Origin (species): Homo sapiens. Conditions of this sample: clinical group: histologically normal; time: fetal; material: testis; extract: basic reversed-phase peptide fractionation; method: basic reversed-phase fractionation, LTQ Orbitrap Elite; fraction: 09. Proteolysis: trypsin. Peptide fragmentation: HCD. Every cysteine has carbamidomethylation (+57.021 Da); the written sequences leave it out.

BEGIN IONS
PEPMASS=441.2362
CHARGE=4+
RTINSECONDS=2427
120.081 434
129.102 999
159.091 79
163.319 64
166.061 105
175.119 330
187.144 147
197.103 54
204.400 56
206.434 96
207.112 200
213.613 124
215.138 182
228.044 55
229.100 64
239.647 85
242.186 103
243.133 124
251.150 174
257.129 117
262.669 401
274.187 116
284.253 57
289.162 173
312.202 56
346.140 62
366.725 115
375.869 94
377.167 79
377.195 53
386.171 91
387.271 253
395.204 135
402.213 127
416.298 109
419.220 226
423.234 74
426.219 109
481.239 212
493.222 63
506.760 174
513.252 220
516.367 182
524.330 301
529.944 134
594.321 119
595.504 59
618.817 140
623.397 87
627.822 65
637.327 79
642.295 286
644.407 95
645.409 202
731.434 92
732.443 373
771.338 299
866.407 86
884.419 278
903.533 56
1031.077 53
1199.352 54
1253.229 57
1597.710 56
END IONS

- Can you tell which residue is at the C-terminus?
  Arginine (R)

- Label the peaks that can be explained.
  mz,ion
175.119,y1
289.162,y2
426.219,y3
213.613,y3(2+)
513.252,y4
257.129,y4(2+)
642.295,y5
771.338,y6
386.171,y6(2+)
884.419,y7
506.760,y8(2+)
375.869,y9(3+)
627.822,y10(2+)
402.213,y13(4+)
395.204,b3
637.327,b5
529.944,b13(3+)
377.167,y6-H2O(2+)
866.407,y7-H2O
618.817,y10-H2O(2+)
377.195,b3-H2O
129.102,a1
187.144,TL-CO internal
215.138,TL internal
242.186,LK internal
243.133,LE internal
481.239,HTLE internal

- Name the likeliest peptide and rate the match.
  (carb)-IHTLELKLEESHNR (confidence 99%)